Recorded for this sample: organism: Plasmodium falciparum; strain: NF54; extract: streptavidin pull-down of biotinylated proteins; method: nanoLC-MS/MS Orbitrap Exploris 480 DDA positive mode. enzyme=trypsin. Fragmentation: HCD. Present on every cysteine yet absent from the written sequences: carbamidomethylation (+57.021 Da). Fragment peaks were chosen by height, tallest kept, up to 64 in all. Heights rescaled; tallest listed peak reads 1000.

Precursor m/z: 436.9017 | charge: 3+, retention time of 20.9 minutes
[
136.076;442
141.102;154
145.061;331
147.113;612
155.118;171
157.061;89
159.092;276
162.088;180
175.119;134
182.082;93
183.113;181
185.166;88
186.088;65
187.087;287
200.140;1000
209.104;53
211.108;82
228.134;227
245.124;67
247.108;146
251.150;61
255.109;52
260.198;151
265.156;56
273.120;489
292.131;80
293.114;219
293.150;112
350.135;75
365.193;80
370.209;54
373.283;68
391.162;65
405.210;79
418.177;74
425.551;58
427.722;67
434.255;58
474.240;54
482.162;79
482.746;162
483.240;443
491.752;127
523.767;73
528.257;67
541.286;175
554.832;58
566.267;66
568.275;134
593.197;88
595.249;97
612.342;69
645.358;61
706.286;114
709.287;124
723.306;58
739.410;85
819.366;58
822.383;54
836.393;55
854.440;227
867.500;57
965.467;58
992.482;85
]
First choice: NIVQDNHDIIK [firm]
Mods: none | Molecular formula: C56H93N17O19 | Monoisotopic mass: 1307.6834 Da | Bonds covered: 7 of 10 | Observed mass: 1307.683 Da | Residues the ladder does not order: N1-I2, N6-D8
Peak assignments:
[
136.076;442 "n/a"
141.102;154 "n/a"
145.061;331 "n/a"
147.113;612 "y1"
155.118;171 "n/a"
157.061;89 "n/a"
159.092;276 "n/a"
162.088;180 "n/a"
175.119;134 "n/a"
182.082;93 "n/a"
183.113;181 "n/a"
185.166;88 "n/a"
186.088;65 "n/a"
187.087;287 "n/a"
200.140;1000 "a2"
209.104;53 "n/a"
211.108;82 "b2-NH3"
228.134;227 "b2"
245.124;67 "n/a"
247.108;146 "n/a"
251.150;61 "n/a"
255.109;52 "n/a"
260.198;151 "y2"
265.156;56 "n/a"
273.120;489 "n/a"
292.131;80 "n/a"
293.114;219 "n/a"
293.150;112 "n/a"
350.135;75 "n/a"
365.193;80 "n/a"
370.209;54 "y6 2+"
373.283;68 "y3"
391.162;65 "n/a"
405.210;79 "n/a"
418.177;74 "n/a"
425.551;58 "n/a"
427.722;67 "y7 2+"
434.255;58 "n/a"
474.240;54 "n/a"
482.162;79 "DNHD internal"
482.746;162 "y8-H2O 2+"
483.240;443 "y8-NH3 2+"
491.752;127 "y8 2+"
523.767;73 "n/a"
528.257;67 "n/a"
541.286;175 "y9 2+"
554.832;58 "n/a"
566.267;66 "n/a"
568.275;134 "n/a"
593.197;88 "n/a"
595.249;97 "n/a"
612.342;69 "n/a"
645.358;61 "n/a"
706.286;114 "n/a"
709.287;124 "n/a"
723.306;58 "n/a"
739.410;85 "y6"
819.366;58 "n/a"
822.383;54 "n/a"
836.393;55 "n/a"
854.440;227 "y7"
867.500;57 "n/a"
965.467;58 "y8-NH3"
992.482;85 "n/a"
]